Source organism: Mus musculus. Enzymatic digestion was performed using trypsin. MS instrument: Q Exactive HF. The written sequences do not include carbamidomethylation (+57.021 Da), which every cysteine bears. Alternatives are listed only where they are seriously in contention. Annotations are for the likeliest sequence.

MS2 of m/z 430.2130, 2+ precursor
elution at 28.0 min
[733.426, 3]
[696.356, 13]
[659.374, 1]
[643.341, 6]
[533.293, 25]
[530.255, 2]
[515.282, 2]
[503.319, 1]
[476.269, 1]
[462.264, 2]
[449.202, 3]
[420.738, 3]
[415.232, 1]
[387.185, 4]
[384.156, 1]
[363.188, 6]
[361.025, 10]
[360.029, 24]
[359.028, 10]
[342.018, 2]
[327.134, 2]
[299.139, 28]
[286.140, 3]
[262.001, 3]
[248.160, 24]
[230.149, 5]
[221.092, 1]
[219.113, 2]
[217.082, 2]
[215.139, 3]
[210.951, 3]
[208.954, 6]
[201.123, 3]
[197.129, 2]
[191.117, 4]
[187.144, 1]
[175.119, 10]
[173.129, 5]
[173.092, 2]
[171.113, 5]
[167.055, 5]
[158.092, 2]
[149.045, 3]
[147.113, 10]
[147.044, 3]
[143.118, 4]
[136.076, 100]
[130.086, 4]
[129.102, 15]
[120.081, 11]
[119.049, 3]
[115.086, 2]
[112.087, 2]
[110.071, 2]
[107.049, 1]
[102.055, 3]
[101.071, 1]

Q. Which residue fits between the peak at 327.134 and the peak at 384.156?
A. The interval measures 57.022 and matches glycine (G), residue mass 57.021.

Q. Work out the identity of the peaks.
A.
ion	m/z
y1 +K	147.11
y2 +T	248.16
y3 +D	363.19
y4 +L	476.27
y5 +G	533.29
y6 +Y	696.36
b2 +YY	327.13
b3 +G	384.16
y1-H2O	129.10
y1-NH3	130.09
y2-H2O	230.15
y5-H2O	515.28
a2	299.14
internal GL-CO	143.12
internal GL	171.11
internal DT	217.08
internal YG	221.09
internal GLD	286.14
internal GLDT	387.19
internal YGLD	449.20
imm. Y	136.08

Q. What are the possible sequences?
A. YYGLDTK
Probability correct: 0.99

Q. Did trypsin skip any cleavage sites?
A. None present.

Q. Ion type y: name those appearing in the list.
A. y1, y2, y3, y4, y5 and y6.

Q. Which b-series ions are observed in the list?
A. b2 and b3.